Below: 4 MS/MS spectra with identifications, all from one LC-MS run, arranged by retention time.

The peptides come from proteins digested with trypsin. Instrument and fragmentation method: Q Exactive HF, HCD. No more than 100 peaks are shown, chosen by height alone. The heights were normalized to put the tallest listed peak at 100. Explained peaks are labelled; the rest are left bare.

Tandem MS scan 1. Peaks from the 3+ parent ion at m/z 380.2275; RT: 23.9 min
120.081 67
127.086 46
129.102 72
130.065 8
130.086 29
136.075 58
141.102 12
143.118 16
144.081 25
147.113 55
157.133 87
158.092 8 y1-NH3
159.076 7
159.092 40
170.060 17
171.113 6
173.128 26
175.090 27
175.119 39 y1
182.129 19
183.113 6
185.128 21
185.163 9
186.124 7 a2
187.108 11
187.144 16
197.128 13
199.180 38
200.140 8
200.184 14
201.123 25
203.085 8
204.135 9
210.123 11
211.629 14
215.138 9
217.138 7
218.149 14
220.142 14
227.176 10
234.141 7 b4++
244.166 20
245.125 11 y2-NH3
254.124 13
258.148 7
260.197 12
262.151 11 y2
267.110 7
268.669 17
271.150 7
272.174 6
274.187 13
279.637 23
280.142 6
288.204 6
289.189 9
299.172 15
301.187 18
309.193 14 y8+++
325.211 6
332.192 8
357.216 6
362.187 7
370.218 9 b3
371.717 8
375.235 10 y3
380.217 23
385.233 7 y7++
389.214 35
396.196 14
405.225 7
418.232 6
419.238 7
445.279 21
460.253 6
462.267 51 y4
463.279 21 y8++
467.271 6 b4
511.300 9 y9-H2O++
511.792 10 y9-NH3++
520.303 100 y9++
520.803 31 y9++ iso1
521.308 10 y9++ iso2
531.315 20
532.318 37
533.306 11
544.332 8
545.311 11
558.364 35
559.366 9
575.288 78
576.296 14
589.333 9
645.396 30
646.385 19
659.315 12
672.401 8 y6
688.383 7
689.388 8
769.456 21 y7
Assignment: VNRPPLSLSR
Match confidence: very strong
Error: -1.0 ppm

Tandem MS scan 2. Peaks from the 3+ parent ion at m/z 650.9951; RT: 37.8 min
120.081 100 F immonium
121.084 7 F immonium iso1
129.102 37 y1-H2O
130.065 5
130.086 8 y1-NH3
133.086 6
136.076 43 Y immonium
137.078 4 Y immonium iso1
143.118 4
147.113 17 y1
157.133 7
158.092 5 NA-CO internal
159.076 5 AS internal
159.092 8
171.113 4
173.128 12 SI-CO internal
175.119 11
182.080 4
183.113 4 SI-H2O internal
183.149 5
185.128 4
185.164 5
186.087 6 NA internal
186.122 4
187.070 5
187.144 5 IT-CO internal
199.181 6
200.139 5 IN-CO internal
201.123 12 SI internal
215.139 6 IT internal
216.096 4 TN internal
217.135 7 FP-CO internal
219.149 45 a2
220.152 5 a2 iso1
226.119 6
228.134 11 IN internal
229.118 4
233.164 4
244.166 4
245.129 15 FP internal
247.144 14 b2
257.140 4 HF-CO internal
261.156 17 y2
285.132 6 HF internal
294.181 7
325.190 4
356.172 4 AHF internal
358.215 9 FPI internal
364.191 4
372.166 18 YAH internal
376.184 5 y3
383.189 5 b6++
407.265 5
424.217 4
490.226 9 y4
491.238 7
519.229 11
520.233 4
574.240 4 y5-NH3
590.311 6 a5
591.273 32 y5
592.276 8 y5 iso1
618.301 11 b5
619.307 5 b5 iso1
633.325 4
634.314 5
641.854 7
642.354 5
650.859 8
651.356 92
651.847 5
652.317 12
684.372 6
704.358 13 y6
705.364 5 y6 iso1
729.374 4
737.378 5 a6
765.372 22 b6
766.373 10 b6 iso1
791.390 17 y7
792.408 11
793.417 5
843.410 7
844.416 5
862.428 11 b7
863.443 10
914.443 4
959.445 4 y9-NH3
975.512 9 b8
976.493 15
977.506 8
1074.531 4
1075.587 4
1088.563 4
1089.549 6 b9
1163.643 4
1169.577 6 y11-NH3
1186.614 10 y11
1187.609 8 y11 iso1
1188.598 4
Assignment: FVYAHFPINASITNDNK
Match confidence: very strong
Error: -0.0 ppm

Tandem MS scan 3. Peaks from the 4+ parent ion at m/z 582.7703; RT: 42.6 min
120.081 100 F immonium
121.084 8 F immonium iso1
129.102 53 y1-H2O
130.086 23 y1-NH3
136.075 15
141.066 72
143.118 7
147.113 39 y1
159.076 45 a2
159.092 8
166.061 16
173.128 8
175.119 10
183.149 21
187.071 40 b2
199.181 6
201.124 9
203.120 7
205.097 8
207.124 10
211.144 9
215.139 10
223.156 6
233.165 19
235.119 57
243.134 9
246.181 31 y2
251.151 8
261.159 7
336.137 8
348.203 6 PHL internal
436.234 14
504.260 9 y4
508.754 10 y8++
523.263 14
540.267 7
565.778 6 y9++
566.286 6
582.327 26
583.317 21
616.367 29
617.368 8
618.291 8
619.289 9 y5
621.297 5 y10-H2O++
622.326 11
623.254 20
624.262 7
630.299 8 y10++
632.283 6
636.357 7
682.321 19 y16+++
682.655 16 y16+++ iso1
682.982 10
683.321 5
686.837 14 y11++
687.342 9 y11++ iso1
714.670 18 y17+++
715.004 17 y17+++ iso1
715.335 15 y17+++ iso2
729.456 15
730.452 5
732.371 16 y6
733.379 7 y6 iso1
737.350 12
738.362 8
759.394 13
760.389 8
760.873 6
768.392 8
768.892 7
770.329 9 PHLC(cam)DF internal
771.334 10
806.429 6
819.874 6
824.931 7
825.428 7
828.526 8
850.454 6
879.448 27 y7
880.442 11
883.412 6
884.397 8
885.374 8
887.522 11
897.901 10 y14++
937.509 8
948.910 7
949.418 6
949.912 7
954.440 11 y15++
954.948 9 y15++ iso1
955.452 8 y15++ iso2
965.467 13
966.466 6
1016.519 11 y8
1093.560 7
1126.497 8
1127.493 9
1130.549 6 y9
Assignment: ADPHLC(cam)DFLENHFLDEEVK
Match confidence: very strong
Error: -0.3 ppm

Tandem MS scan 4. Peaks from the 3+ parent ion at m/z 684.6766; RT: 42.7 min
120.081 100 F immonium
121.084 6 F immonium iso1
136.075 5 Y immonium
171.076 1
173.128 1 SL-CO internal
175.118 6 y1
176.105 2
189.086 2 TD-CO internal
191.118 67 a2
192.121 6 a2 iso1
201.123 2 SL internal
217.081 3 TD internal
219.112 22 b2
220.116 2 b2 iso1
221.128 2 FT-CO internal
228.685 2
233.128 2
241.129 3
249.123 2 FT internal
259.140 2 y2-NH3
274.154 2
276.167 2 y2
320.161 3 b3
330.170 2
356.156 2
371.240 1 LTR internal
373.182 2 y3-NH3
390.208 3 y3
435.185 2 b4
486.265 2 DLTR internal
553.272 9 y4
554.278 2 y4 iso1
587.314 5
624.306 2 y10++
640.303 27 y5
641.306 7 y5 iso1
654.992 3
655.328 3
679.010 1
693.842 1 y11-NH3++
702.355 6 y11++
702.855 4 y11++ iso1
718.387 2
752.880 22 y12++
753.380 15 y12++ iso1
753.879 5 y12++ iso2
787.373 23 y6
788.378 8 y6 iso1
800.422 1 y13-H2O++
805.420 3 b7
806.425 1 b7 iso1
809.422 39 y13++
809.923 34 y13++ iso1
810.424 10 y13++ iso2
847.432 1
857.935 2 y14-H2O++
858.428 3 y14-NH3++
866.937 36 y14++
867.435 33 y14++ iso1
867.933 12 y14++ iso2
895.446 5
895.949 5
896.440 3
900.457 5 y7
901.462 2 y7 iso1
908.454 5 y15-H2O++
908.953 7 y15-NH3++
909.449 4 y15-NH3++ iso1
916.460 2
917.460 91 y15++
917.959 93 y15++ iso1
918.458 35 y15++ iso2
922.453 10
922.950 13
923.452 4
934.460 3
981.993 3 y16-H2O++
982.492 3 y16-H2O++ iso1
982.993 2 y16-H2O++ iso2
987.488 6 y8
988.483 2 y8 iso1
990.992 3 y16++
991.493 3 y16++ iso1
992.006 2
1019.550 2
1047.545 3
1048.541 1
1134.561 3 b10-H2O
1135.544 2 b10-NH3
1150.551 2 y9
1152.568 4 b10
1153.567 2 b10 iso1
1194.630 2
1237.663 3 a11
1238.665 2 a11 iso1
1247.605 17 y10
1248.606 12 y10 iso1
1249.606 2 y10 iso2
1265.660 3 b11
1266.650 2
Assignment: AFTDLTRPYSLFSYNTR
Match confidence: very strong
Error: -1.6 ppm